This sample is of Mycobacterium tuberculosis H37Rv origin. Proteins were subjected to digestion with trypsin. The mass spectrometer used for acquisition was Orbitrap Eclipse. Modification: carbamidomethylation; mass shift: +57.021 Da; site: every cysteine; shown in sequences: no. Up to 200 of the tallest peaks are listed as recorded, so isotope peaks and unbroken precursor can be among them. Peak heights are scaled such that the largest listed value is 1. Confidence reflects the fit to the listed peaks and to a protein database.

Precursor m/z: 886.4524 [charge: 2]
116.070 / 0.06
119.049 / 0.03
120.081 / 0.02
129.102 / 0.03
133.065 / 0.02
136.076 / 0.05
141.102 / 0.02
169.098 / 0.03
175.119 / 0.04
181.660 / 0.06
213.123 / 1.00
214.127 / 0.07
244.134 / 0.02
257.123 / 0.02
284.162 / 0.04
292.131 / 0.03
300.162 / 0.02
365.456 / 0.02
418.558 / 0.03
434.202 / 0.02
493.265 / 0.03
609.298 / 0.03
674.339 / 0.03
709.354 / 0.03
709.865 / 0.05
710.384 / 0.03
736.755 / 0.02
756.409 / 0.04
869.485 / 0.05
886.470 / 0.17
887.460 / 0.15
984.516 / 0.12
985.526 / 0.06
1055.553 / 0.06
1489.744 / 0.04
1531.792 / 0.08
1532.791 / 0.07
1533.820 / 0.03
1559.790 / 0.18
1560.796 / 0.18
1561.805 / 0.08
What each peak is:
116.070 y1
136.076 imm. Y
141.102 AP-CO internal
169.098 AP internal
213.123 y2
214.127 y2 isotope
284.162 y3
292.131 YQ internal
434.202 AYQA internal
709.354 b14++
756.409 b8
869.485 b9
984.516 b10
985.526 b10 isotope
1055.553 b11
1531.792 a16
1532.791 a16 isotope
1559.790 b16
1560.796 b16 isotope
1561.805 b16 2nd isotope
ID: VRDAATAALDAYQAAAPP
Confidence: 90%
Next best: n/a
Calculated mass: 1770.8901 Da; Precursor error: +0.1 ppm; Cleavages seen: 8 of 17; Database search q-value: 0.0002; Order taken from the database: V1-A8, Y12-A14